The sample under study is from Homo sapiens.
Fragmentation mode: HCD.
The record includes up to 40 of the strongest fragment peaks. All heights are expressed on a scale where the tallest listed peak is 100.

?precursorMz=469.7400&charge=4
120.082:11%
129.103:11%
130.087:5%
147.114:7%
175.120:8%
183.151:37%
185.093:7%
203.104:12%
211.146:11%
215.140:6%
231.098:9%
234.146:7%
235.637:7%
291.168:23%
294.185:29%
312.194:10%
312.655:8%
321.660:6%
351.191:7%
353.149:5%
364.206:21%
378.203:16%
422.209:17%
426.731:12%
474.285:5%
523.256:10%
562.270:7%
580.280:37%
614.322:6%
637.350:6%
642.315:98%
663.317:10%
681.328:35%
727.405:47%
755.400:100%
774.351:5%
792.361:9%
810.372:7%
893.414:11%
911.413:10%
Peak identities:
Imm-F 120.082
y1-H2O 129.103
y1-NH3 130.087
y1 147.114
int(IP-CO) 183.151
int(TE-CO) 203.104
int(IP) 211.146
int(IT) 215.140
int(TE) 231.098
y2 234.146
y3 291.168
int(PIT-H2O) 294.185
int(PIT) 312.194
b6-H2O++ 312.655
b6++ 321.660
b3 351.191
b7++ 378.203
y4 422.209
b8++ 426.731
y5 523.256
y6-H2O 562.270
y6 580.280
a6 614.322
b6 642.315
y7-H2O 663.317
y7 681.328
a7 727.405
b7 755.400
y8-H2O 792.361
y8 810.372
y9-H2O 893.414
y9 911.413
Rank 1: RHGFSGIPITETGTMGSK
Match confidence: 90%
Modifications: none | Calculated mass: 1874.9309 Da | Precursor error: +0.0 ppm | Explained intensity: 91% | Bonds covered: 13 of 17 | Protein's organism: Homo sapiens | Order taken from the database: R1-G3, F4-G6